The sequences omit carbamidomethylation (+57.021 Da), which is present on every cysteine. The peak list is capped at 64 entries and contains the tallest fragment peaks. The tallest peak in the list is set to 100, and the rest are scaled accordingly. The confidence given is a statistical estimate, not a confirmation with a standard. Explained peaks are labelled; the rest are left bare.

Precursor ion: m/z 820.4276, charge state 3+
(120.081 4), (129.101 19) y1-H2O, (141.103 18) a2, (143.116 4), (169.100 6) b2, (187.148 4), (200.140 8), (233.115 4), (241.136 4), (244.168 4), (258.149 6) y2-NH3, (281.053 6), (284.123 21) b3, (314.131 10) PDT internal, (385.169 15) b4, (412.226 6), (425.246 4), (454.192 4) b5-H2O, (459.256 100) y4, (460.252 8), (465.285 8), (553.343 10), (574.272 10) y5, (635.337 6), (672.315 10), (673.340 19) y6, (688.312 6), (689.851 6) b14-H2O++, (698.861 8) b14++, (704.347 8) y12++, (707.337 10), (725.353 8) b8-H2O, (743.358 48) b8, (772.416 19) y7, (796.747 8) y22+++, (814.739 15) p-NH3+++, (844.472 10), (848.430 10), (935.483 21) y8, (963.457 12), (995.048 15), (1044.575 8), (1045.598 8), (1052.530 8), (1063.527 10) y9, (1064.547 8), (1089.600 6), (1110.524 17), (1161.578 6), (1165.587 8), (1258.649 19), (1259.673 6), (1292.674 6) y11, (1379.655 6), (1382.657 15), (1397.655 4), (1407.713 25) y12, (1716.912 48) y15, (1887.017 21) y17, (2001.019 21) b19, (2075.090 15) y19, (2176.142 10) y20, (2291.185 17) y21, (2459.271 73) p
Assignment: APDTSTGIPVIDKTQYVVDPSQK
Confidence: 0.99
Modified residues: none; Chemical formula: C108H175N27O38; Precursor error: +0.7 ppm; Explained intensity: 69%; Bonds covered: 14 of 22; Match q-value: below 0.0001; Measured neutral mass: 2458.261 Da

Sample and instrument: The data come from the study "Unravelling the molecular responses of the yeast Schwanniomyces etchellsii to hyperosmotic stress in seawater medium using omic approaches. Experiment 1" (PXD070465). Experimental condition: organism: Schwanniomyces etchellsii; strain: CECT 11406; material: yeast cells. Protease used: trypsin. Acquisition was done on TripleTOF 6600+.